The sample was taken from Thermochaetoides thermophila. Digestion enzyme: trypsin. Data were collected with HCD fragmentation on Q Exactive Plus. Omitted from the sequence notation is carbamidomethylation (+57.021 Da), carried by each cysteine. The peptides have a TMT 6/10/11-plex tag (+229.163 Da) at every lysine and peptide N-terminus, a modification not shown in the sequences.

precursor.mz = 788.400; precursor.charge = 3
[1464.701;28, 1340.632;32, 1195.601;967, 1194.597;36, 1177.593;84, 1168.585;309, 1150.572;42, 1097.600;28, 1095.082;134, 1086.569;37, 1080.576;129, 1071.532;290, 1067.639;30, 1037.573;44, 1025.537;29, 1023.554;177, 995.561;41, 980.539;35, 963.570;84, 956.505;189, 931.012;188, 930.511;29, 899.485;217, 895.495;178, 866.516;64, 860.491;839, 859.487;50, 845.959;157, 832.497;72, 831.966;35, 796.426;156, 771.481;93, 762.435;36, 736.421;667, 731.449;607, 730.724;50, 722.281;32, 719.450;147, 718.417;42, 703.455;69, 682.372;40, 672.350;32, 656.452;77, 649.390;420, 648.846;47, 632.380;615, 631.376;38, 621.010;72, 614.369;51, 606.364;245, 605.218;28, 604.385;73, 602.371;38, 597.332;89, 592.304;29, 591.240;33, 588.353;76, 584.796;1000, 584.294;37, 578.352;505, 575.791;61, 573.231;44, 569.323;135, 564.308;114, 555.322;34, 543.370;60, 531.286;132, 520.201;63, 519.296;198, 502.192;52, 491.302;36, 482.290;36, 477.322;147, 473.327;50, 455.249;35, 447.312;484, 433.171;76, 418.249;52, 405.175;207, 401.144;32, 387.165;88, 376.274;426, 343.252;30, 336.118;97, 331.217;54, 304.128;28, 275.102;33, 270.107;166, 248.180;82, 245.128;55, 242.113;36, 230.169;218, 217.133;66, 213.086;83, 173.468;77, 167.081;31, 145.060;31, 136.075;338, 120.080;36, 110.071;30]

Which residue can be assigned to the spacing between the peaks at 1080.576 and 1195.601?
The separation is 115.025, consistent with aspartate (D) at residue mass 115.027.

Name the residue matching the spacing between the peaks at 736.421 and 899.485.
The residue mass of tyrosine (Y) is 163.063, which matches the gap of 163.064.

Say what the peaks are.
376.274 → y1 +K
447.312 → y2 +A
578.352 → y3 +M
649.390 → y4 +A
736.421 → y5 +S
899.485 → y6 +Y
956.505 → y7 +G
1071.532 → y8 +N[+0.9840]
1168.585 → y9 +P
584.796 → y9^2
1340.632 → y11 +GD
331.217 → b1 +T
418.249 → b2 +S
519.296 → b3 +T
632.380 → b4 +L
731.449 → b5 +V
860.491 → b6 +E
1023.554 → b7 +Y
1080.576 → b8 +G
1195.601 → b9 +D
1464.701 → b12 +PN[+0.9840]G
631.376 → y4-H2O
718.417 → y5-H2O
1150.572 → y9-H2O
575.791 → y9-H2O^2
614.369 → b4-H2O
1177.593 → b9-H2O
491.302 → a3
604.385 → a4
703.455 → a5
832.497 → a6
995.561 → a7
213.086 → DP internal
270.107 → GDP internal
336.118 → YGD internal
433.171 → YGDP internal
520.201 → PN[+0.9840]GYS internal
591.240 → PN[+0.9840]GYSA internal
136.075 → immonium Y
230.169 → intact tag

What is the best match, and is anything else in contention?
{"TSTLVEYGDPN[+0.9840]GYSAMAK": 0.99}

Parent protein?
Saccharopine dehydrogenase [NADP(+), L-glutamate-forming] (CTHT_0065790, G0SGC1, Chaetomium thermophilum), residues 380 to 397.

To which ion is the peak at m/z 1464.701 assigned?
At m/z 1464.701: b12, corresponding to the first 12 residues (TSTLVEYGDPNG), charge 1+.

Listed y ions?
y1, y2, y3, y4, y5, y6, y7, y8, y9 and y11.